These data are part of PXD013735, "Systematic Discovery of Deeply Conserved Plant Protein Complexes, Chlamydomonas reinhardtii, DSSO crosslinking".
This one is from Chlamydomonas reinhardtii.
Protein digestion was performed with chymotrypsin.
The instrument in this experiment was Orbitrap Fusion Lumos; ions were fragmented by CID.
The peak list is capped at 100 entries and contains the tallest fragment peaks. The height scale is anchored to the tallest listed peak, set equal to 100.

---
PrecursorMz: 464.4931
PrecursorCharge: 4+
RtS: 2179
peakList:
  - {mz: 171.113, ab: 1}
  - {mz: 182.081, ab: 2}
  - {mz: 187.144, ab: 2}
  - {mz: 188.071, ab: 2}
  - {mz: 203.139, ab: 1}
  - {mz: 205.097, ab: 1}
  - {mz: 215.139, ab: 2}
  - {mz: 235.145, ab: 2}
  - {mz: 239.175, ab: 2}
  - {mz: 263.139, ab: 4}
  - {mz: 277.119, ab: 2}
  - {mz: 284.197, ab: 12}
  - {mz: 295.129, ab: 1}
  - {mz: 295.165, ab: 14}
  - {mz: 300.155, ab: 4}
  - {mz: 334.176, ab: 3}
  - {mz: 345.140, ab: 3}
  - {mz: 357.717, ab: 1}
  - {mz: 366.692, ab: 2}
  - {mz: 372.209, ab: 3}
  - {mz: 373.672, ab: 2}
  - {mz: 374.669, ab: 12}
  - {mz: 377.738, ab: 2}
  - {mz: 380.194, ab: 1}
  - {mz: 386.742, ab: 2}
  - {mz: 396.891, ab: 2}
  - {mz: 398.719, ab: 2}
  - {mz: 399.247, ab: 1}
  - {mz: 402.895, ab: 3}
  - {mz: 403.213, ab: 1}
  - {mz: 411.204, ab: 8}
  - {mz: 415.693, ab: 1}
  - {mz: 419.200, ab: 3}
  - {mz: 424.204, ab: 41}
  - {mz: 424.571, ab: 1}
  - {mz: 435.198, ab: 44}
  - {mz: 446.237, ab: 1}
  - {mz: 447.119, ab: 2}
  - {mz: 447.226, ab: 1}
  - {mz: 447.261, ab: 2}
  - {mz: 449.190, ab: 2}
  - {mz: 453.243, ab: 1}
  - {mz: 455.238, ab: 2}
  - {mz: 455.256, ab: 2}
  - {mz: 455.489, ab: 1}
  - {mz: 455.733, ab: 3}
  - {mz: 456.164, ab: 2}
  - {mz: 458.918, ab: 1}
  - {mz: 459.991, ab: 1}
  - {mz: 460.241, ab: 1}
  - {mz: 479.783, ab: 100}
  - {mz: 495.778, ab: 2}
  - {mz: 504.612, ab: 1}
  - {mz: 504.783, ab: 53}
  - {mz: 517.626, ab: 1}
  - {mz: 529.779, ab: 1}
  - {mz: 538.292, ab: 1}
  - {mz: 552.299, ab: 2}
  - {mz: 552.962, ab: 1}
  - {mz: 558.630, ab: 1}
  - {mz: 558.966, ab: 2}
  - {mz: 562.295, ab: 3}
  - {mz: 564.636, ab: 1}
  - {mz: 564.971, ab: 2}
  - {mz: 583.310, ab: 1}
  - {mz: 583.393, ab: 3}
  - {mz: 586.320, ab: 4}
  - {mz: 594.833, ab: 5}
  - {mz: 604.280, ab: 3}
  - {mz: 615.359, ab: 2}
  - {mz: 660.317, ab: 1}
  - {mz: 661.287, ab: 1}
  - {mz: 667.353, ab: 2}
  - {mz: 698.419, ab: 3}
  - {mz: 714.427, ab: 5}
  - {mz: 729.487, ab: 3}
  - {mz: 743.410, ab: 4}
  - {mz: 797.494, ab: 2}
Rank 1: QERIRIPDDKMKYY
Confidence in the match: 85%
Alternative assignments: something else (15%)
Modified residues: none; Precursor mass error: -1.4 ppm; Backbone bonds with an ion: 5 of 13; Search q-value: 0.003; Protein match: Geranylgeranyl diphosphate reductase, chloroplastic (CHLRE_01g050950v5, A8HNE8); Protein positions: 256-269; Precursor neutral mass: 1853.943 Da; Order taken from the database: Q1-D8, M11-K12
Ions assigned: y1 182.081; y2 345.140; y5^2 366.692; y6-NH3^2 415.693; y6^2 424.204; precursor-H2O^4 459.991; precursor-NH3^4 460.241; b8-H2O^2 495.778; b8^2 504.783; b13^3 558.630; b9^2 562.295; y4 604.280